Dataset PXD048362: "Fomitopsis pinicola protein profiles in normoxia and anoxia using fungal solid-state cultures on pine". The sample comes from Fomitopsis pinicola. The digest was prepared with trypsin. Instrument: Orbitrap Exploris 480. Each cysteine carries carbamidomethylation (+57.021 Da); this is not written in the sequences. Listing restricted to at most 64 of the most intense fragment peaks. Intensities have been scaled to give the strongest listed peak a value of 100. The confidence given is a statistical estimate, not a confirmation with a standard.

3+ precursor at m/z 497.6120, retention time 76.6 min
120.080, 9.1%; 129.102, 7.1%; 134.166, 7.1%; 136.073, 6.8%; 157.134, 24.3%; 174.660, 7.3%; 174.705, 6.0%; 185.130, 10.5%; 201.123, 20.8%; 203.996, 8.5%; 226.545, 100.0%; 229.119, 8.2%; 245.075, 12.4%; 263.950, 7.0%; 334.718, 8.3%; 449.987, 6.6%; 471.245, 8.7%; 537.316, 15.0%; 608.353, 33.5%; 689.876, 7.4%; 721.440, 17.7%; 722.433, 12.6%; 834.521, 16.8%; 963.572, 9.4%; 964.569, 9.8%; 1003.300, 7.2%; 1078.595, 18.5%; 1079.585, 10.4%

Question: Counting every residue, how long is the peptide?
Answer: Residues: 13.

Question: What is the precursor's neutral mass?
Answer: It comes to 1489.814 Da, via (m/z − 1.00728) × 3.

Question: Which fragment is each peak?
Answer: 537.316 is y4 | 608.353 is y5 +A | 721.440 is y6 +L | 834.521 is y7 +L | 963.572 is y8 +E | 1078.595 is y9 +D | 185.130 is b2 +IA | 157.134 is a2 | 471.245 is int(IDEL) | 136.073 is Y immonium | 964.569 is y8 13C

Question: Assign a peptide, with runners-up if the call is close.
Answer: IADIDELLAAYKR
Est. probability: 99%

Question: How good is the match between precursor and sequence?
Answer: The deviation from the calculated m/z of 497.6120 is +0.1 ppm.

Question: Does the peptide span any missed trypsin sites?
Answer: 1, C-terminal to K12.